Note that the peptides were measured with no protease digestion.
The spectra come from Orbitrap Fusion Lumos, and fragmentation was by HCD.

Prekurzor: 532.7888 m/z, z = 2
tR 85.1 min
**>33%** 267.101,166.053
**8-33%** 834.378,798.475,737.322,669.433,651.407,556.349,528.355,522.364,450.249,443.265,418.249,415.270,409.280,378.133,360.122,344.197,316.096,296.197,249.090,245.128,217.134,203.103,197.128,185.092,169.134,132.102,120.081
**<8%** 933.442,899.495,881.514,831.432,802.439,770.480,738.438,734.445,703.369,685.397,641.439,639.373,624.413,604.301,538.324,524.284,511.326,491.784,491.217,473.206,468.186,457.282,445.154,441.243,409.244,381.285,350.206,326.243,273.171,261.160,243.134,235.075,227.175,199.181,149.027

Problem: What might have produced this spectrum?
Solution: FPVVLLETM[+15.9949] (very strong, 99%)

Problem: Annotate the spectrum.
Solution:
imm(F): 120.081
y1: 166.053
int(PV-CO): 169.134
int(PV): 197.128
int(LL-CO): 199.181
y2-CH4SO: 203.103
a2: 217.134
int(LL): 227.175
int(LE): 243.134
b2: 245.128
y2-H2O: 249.090
y2: 267.101
int(PVV): 296.197
int(VLL): 326.243
b3: 344.197
y3-H2O: 378.133
int(PVVL): 409.280
a4: 415.270
b4: 443.265
y4-H2O: 491.217
int(PVVLL): 522.364
a5: 528.355
b5: 556.349
y5-H2O: 604.301
a6: 641.439
int(PVVLLE): 651.407
b6: 669.433
y6-H2O: 703.369
a7: 770.480
b7: 798.475
y7-H2O: 802.439
b8-H2O: 881.514
y8-H2O: 899.495

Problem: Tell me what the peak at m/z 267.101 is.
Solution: mz=267.101; ion=y2; description=the last 2 residues (TM), charge 1+